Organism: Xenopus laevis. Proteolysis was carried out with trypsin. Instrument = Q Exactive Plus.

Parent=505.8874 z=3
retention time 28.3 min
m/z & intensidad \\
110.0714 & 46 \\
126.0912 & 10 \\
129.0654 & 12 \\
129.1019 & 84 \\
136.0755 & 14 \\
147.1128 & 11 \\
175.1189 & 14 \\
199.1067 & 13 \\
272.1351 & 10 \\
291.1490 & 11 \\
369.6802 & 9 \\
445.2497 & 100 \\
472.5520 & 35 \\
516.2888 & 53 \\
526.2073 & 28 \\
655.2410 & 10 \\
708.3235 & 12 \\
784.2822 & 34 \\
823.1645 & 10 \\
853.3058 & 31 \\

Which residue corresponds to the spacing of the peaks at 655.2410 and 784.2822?
The gap equals 129.0412 and corresponds to glutamate (E), which has a residue mass of 129.0426.

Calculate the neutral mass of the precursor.
Subtract 1.00728 from the m/z and multiply the result by 3: 1514.640 Da.

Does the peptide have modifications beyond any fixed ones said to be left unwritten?
Yes, report cyclisation to pyroglutamate on the N-terminus.

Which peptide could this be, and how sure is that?
(pyro)-QNYHEESEAGVNR
Certainty: secure, 99%

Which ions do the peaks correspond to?
110.0714,imm H
129.0654,int. AG
136.0755,imm Y
175.1189,y1
272.1351,y2-NH3
445.2497,y4
516.2888,y5
526.2073,b4
655.2410,b5
784.2822,b6
853.3058,b7-H2O